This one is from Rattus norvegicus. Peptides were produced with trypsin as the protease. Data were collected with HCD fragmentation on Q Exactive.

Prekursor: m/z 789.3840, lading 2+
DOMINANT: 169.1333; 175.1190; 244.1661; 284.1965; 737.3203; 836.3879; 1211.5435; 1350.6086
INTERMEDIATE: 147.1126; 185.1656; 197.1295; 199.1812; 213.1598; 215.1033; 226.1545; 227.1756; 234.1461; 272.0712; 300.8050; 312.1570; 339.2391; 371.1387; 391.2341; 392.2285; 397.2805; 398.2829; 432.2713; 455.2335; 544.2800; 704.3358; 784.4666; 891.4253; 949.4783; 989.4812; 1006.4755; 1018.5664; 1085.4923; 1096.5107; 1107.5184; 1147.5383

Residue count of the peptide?
It has 15 residues.

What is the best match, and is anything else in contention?
LGPVDM(ox)LVNC(cam)AGTSK (very strong)

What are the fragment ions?
y1+ 147.1126, y2+ 234.1461, y7+ 737.3203, y8+ 836.3879, y9+ 949.4783, y10+ 1096.5107, y11+ 1211.5435, y13++ 704.3358, y11-CH4SO+ 1147.5383, internal-PVD 312.1570

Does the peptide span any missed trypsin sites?
None were missed.

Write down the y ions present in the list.
y1, y2, y7, y8, y9, y10, y11 and y13.